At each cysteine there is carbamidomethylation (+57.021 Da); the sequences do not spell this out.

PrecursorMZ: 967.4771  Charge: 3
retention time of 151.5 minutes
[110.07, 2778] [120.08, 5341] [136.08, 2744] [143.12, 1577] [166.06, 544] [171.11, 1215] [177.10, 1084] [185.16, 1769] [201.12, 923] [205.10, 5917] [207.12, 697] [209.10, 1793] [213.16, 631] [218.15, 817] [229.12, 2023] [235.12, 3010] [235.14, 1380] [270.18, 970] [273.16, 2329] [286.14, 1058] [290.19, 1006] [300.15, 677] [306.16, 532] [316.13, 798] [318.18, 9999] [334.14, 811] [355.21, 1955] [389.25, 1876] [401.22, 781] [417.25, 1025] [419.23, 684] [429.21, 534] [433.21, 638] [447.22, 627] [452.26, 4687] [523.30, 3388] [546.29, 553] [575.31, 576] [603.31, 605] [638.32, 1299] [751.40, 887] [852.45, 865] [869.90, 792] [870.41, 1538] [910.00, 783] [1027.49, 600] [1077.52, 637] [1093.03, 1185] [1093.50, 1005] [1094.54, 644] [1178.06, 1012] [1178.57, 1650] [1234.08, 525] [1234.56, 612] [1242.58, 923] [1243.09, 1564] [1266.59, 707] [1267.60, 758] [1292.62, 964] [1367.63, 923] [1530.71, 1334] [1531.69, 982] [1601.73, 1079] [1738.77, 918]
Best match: FGIVEGLMTTIHAYTGDQNTLDAPHAK (confidence 99%)
Explained intensity: 88%; Cleavages seen: 20 of 26; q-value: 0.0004; Residues whose order the peaks leave open: F1-G2, T9-I11, G16-D17, Q18-N19, A26-K27
Peaks accounted for:
| m/z | ion |
|---|---|
| 318.18 | b3 |
| 205.10 | b2 |
| 120.08 | immonium F |
| 452.26 | y4 |
| 523.30 | y5 |
| 235.12 | PH internal |
| 110.07 | immonium H |
| 136.08 | immonium Y |
| 229.12 | VE internal |
| 355.21 | y3 |
| 389.25 | a4 |
| 209.10 | HA internal |
| 185.16 | IV-CO internal |
| 1178.57 | y22 2+ 13C |
| 143.12 | GI-CO internal |
| 1243.09 | y23 2+ 13C |
| 870.41 | y16 2+ 13C |
| 1530.71 | y14 |
| 638.32 | y6 |
| 171.11 | GI internal |
| 1093.03 | y20 2+ |
| 177.10 | a2 |
| 1601.73 | y15 |
| 286.14 | VEG internal |
| 417.25 | b4 |
| 1178.06 | y22 2+ |
| 290.19 | a3 |
| 270.18 | GIV internal |
| 201.12 | y2-NH3 |
| 1242.58 | y23 2+ |
| 1367.63 | y13 |
| 1738.77 | y16 |
| 751.40 | y7 |
| 852.45 | y8 |
| 218.15 | y2 |
| 334.14 | MTT internal |
| 316.13 | MTT-H2O internal |
| 869.90 | y16 2+ |
| 1267.60 | y12 13C |
| 1266.59 | y12 |
| 207.12 | PH-CO internal |
| 300.15 | EGL internal |
| 1094.54 | y10 |
| 1077.52 | y10-NH3 |
| 213.16 | IV internal |
| 447.22 | LMTT internal |
| 603.31 | b6 |
| 1027.49 | y19 2+ |
| 575.31 | a6 |
| 546.29 | b5 |
| 306.16 | APH internal |
| 1234.08 | y23-NH3 2+ |

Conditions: The peptides result from digestion with trypsin. Instrument used: Q Exactive. Fragmentation used: HCD.